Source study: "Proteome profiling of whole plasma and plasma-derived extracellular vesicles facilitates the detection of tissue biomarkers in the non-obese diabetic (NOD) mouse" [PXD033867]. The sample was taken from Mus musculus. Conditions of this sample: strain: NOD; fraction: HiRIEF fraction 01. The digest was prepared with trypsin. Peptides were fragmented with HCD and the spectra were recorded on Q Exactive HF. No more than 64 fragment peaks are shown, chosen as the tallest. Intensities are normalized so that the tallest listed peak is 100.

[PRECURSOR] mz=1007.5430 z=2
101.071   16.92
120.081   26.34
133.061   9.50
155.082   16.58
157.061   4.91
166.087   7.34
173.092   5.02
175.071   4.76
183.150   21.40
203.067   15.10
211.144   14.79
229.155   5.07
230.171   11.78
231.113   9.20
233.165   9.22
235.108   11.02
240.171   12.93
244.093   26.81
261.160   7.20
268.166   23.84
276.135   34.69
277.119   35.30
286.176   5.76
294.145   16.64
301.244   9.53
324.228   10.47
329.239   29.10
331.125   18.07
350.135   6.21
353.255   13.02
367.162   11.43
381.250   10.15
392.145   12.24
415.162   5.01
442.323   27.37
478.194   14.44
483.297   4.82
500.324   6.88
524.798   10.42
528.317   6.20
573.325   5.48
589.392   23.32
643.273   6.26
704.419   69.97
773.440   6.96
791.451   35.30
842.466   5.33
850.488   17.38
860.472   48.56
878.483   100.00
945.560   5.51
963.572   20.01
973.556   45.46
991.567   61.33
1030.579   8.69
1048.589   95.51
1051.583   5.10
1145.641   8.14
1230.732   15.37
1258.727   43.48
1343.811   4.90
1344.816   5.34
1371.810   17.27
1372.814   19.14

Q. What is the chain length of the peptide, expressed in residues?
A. It contains 16 residues.

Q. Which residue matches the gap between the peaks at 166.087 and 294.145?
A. Taking the difference yields 128.058, in agreement with glutamine (Q), residue mass 128.059.

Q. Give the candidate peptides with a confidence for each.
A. [TMT6plex]-VLFDSSIGPLLFSDQF
Certainty: very high

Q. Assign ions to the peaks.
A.
Imm-Q 101.071
Imm-F 120.081
internal GP 155.082
internal SS-H2O 157.061
y1 166.087
internal SS 175.071
internal PL-CO 183.150
internal DS 203.067
internal PL 211.144
whole tag 230.171
internal LF-CO 233.165
internal FS 235.108
internal DQ 244.093
internal LF 261.160
internal IGP 268.166
y2-H2O 276.135
y2-NH3 277.119
y2 294.145
a1 301.244
internal PLL 324.228
b1 329.239
internal SDQ 331.125
internal FDS 350.135
internal IGPL 381.250
y3-NH3 392.145
b2 442.323
y4-H2O 478.194
b3 589.392
y5 643.273
b4 704.419
b5-H2O 773.440
b5 791.451
a6 850.488
b6-H2O 860.472
b6 878.483
a7 963.572
b7-H2O 973.556
b7 991.567
b8-H2O 1030.579
b8 1048.589
b9 1145.641
a10 1230.732
b10 1258.727
a11 1343.811
a11 isotope 1344.816
b11 1371.810
b11 isotope 1372.814